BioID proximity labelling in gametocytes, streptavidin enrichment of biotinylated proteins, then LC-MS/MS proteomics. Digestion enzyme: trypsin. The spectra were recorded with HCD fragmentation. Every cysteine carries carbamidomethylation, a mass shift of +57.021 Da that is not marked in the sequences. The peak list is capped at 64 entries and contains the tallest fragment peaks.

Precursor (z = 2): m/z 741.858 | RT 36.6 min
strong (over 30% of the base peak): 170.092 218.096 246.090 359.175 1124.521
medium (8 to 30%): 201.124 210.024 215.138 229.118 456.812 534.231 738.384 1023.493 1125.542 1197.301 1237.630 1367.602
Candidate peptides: {"NMITGNNFMDVVK": 0.90}
Chemical formula: C63H103N17O20S2; Explained intensity: 55%; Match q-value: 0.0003; Neutral mass: 1481.701 Da; Stretches of unproven order: N1-M2, G5-N7, F8-K13
Identified fragments: 215.138 = int IT, 218.096 = a2, 246.090 = b2, 359.175 = b3, 738.384 = y6, 1023.493 = y9, 1237.630 = y11